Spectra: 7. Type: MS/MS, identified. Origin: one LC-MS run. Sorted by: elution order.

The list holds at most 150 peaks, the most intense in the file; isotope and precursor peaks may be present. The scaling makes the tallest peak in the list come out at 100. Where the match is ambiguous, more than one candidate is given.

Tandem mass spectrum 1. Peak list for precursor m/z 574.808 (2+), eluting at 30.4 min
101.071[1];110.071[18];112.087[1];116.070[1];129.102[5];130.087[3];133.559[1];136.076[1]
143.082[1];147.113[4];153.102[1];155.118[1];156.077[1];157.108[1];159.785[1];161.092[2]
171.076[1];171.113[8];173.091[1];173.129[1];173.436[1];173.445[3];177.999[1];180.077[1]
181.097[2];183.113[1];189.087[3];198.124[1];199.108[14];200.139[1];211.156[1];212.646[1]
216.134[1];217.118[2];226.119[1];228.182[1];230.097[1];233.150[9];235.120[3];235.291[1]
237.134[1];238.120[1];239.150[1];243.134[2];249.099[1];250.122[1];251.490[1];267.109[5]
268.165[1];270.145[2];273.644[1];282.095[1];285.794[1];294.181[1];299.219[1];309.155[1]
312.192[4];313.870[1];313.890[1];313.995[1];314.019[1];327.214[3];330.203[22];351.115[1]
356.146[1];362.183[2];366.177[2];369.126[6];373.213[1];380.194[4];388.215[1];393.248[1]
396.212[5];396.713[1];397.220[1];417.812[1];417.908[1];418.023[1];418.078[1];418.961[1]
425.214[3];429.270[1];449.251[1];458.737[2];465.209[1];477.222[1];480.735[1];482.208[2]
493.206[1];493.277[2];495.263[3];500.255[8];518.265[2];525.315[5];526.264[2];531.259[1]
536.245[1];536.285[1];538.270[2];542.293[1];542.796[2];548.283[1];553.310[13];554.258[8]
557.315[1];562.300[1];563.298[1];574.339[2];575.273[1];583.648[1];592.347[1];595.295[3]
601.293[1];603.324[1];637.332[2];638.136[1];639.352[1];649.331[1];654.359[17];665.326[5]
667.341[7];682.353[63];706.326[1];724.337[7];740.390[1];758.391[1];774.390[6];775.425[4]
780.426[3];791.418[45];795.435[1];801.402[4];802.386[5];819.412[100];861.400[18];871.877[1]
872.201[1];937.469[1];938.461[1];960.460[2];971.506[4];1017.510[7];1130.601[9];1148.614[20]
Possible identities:
1. RVAPEEHPTL (99%)
Fragment annotation:
233.150,y2+
330.203,y3+
327.214,b3+
553.310,b5+
682.353,b6+
819.412,b7+
458.737,b8++
1017.510,b9+
312.192,y3-H2O+
449.251,y4-H2O+
239.150,b2-NH3+
536.285,b5-NH3+
665.326,b6-NH3+
801.402,b7-H2O+
802.386,b7-NH3+
500.255,b9-H2O++
228.182,a2+
299.219,a3+
525.315,a5+
654.359,a6+
791.418,a7+
1148.614,p+
171.113,VA internal
181.097,PT-H2O internal
199.108,PT internal
235.120,HP internal
249.099,EH-H2O internal
267.109,EH internal
268.165,VAP internal
356.146,PEE internal
465.209,EHPT internal
493.206,PEEH internal
110.071,imm(H)
112.087,imm(R-NH3)

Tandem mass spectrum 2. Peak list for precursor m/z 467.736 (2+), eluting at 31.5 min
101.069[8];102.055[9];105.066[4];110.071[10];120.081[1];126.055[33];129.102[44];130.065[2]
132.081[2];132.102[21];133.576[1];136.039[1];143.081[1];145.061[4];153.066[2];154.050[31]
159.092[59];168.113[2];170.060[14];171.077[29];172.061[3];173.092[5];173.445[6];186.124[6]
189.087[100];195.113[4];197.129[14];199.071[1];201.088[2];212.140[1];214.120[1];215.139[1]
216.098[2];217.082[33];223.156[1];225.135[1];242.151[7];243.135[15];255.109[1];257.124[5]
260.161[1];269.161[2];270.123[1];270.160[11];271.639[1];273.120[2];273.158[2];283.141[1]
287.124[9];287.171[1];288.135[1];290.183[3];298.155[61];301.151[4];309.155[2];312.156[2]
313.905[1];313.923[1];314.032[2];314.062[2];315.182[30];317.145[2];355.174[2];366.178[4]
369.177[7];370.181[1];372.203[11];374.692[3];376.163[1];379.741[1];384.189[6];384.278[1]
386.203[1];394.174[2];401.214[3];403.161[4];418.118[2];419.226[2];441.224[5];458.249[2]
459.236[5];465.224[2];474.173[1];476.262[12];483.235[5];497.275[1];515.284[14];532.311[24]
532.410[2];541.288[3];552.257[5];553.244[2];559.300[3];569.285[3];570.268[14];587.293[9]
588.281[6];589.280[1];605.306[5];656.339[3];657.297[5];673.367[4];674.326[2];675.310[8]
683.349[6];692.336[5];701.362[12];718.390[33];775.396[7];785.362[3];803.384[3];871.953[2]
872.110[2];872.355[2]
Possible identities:
1. SEWKGSQI (99%)
Fragment annotation:
132.102,y1+
260.161,y2+
532.311,y5+
718.390,y6+
217.082,b2+
403.161,b3+
588.281,b5+
675.310,b6+
242.151,y2-H2O+
243.135,y2-NH3+
386.203,y4-H2O+
515.284,y5-NH3+
701.362,y6-NH3+
199.071,b2-H2O+
257.124,b4-H2O++
570.268,b5-H2O+
657.297,b6-H2O+
785.362,b7-H2O+
189.087,a2+
145.061,GS internal
186.124,KG internal
216.098,SQ internal
255.109,GSQ-H2O internal
273.120,GSQ internal
273.158,KGS internal
315.182,WK internal
372.203,WKG internal
401.214,KGSQ internal
459.236,WKGS internal
102.055,imm(E)
159.092,imm(W)
589.280,b5+ 13C

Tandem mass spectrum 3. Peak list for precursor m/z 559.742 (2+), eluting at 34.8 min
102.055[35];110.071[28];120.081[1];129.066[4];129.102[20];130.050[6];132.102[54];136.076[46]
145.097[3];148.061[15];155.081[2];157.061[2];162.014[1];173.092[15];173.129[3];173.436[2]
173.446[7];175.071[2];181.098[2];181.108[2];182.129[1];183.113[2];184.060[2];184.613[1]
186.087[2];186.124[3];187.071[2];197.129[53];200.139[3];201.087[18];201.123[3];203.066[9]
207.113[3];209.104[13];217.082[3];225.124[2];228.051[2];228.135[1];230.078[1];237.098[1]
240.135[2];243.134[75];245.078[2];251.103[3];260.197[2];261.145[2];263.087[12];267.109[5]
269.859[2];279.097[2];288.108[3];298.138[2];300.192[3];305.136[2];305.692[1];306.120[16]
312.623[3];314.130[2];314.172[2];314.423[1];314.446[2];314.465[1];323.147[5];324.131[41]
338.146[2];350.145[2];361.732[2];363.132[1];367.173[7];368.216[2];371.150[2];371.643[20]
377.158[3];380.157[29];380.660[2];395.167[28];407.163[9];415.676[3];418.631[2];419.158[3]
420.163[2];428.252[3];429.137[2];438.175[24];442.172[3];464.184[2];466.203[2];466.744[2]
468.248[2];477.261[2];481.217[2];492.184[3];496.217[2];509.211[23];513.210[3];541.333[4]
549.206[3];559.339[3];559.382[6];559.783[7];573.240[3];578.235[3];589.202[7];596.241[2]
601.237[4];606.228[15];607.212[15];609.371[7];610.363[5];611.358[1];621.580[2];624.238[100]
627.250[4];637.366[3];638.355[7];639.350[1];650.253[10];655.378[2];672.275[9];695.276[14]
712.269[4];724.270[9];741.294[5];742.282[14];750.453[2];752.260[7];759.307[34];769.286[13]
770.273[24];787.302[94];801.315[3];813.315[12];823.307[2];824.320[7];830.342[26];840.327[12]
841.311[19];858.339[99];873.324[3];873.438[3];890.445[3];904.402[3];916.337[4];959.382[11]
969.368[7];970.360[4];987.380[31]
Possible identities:
1. GEHANDYAEI (99%)
Fragment annotation:
132.102,y1+
261.145,y2+
187.071,b2+
324.131,b3+
395.167,b4+
509.211,b5+
624.238,b6+
312.623,b6++
787.302,b7+
858.339,b8+
987.380,b9+
243.134,y2-H2O+
314.172,y3-H2O+
306.120,b3-H2O+
377.158,b4-H2O+
492.184,b5-NH3+
606.228,b6-H2O+
607.212,b6-NH3+
769.286,b7-H2O+
770.273,b7-NH3+
840.327,b8-H2O+
841.311,b8-NH3+
969.368,b9-H2O+
367.173,a4+
481.217,a5+
596.241,a6+
759.307,a7+
830.342,a8+
959.382,a9+
173.092,AE-CO internal
181.108,HA-CO internal
186.087,AN internal
201.087,AE internal
209.104,HA internal
230.078,ND internal
251.103,DY-CO internal
267.109,EH internal
279.097,DY internal
323.147,HAN internal
338.146,EHA internal
438.175,HAND internal
102.055,imm(E)
110.071,imm(H)
136.076,imm(Y)

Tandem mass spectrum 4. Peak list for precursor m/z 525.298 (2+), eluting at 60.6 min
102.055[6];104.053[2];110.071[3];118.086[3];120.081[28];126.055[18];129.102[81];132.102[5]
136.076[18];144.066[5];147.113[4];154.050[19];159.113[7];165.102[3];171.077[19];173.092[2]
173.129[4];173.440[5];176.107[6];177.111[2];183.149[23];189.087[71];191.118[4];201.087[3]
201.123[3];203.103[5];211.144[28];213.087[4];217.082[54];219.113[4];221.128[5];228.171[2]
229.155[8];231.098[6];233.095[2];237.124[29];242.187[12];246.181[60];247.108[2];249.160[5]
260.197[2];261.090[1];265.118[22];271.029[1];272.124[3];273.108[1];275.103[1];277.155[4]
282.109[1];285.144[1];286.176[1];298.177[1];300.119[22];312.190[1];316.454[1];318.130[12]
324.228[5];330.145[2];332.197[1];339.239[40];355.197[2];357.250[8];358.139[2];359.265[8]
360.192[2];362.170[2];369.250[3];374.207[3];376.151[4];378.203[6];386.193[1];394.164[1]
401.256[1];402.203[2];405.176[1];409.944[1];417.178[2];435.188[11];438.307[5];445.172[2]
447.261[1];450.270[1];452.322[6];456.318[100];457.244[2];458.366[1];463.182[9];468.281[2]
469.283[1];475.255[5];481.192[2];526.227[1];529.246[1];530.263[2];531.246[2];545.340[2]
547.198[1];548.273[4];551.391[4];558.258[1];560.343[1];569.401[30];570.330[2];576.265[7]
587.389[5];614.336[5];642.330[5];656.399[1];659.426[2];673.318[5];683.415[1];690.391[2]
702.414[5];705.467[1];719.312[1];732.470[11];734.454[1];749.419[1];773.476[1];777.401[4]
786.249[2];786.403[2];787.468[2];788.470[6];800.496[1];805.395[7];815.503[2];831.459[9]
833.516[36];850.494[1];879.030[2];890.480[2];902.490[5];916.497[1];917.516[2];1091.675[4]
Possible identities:
1. SETYLPLKV (99%)
Fragment annotation:
118.086,y1+
246.181,y2+
359.265,y3+
456.318,y4+
569.401,y5+
732.470,y6+
833.516,y7+
217.082,b2+
318.130,b3+
481.192,b4+
228.171,y2-H2O+
229.155,y2-NH3+
438.307,y4-H2O+
815.503,y7-H2O+
300.119,b3-H2O+
463.182,b4-H2O+
576.265,b5-H2O+
673.318,b6-H2O+
786.403,b7-H2O+
189.087,a2+
183.149,LP-CO internal
203.103,ET-CO internal
211.144,LP internal
213.087,ET-H2O internal
231.098,ET internal
237.124,TY-CO internal
242.187,LK internal
247.108,TY-H2O internal
249.160,YL-CO internal
265.118,TY internal
277.155,YL internal
324.228,LPL internal
339.239,PLK internal
360.192,TYL-H2O internal
374.207,YLP internal
376.151,ETY-H2O internal
378.203,TYL internal
394.164,ETY internal
452.322,LPLK internal
475.255,TYLP internal
102.055,imm(E)
136.076,imm(Y)

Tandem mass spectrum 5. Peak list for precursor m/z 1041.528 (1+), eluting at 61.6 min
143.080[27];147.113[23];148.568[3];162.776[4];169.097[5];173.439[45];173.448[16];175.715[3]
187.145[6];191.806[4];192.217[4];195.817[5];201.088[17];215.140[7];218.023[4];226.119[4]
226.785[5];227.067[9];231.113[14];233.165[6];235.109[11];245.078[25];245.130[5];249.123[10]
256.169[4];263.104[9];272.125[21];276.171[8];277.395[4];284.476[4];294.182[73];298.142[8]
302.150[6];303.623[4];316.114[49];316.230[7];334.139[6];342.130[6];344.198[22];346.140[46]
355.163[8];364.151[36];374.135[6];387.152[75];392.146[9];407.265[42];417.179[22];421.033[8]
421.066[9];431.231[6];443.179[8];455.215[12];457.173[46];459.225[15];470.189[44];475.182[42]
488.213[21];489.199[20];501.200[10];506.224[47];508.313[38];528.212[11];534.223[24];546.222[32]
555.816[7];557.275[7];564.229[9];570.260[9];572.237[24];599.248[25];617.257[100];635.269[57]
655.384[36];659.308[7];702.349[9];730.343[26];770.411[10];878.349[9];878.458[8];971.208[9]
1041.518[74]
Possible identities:
1. AAEDFTIFK (99%)
Fragment annotation:
147.113,y1+
294.182,y2+
407.265,y3+
508.313,y4+
655.384,y5+
770.411,y6+
143.080,b2+
272.125,b3+
387.152,b4+
534.223,b5+
635.269,b6+
276.171,y2-H2O+
617.257,b6-H2O+
730.343,b7-H2O+
506.224,a5+
316.114,AED internal
346.140,DFT-H2O internal
364.151,DFT internal
374.135,EDF-H2O internal
392.146,EDF internal

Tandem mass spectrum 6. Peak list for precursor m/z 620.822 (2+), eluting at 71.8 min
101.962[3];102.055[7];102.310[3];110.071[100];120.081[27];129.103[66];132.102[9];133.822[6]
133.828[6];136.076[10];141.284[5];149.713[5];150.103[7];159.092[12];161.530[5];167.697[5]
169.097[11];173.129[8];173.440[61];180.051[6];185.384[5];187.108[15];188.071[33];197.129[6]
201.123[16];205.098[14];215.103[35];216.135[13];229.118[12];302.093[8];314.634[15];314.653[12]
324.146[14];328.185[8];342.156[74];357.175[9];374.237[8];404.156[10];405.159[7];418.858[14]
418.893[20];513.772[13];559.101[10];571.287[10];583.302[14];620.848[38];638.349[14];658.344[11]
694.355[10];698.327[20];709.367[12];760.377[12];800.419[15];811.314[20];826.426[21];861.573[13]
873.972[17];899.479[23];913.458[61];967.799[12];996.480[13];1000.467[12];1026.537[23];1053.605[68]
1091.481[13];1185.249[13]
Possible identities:
1. VDLSKDIQHW (99%)
Fragment annotation:
205.098,y1+
342.156,y2+
583.302,y4+
698.327,y5+
826.426,y6+
913.458,y7+
1026.537,y8+
513.772,y8++
571.287,y9++
215.103,b2+
328.185,b3+
658.344,b6+
899.479,b8+
324.146,y2-H2O+
187.108,a2+
357.175,DIQ internal
110.071,imm(H)
159.092,imm(W)

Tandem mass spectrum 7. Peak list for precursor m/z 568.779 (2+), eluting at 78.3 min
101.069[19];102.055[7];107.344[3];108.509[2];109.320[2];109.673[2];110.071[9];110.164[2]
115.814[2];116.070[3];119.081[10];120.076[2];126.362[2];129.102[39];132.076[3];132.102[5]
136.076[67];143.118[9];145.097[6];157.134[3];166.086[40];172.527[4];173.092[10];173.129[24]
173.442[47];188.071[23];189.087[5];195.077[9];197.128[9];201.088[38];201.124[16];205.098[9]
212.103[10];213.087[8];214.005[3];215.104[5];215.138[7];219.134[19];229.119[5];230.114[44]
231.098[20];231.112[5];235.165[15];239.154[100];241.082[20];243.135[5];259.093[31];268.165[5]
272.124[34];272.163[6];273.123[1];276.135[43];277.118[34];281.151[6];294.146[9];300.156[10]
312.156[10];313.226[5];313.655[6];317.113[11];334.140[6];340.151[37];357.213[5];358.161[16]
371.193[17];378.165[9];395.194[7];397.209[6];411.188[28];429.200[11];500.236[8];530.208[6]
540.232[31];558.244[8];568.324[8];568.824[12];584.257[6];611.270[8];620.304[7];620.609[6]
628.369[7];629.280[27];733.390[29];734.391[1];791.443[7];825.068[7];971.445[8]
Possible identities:
1. EEVAEAITQF (99%)
Fragment annotation:
166.086,y1+
294.146,y2+
395.194,y3+
259.093,b2+
358.161,b3+
429.200,b4+
558.244,b5+
629.280,b6+
276.135,y2-H2O+
277.118,y2-NH3+
378.165,y3-NH3+
241.082,b2-H2O+
340.151,b3-H2O+
411.188,b4-H2O+
540.232,b5-H2O+
611.270,b6-H2O+
102.055,a1+
231.098,a2+
272.124,AEA internal
300.156,EVA internal
371.193,VAEA internal

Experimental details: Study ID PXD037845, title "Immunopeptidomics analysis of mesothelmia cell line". The sample was taken from Homo sapiens. Cryomilled cells lysed in IGEPAL buffer; HLA-I complexes captured with W6/32 antibody, eluted with 10% acetic acid, RP-HPLC fractionated into 48 fractions concatenated to 10; nanoLC C18 Orbitrap Fusion DDA, HCD, no enzyme. No protease step here; the peptides were measured undigested. Recorded on Orbitrap Fusion.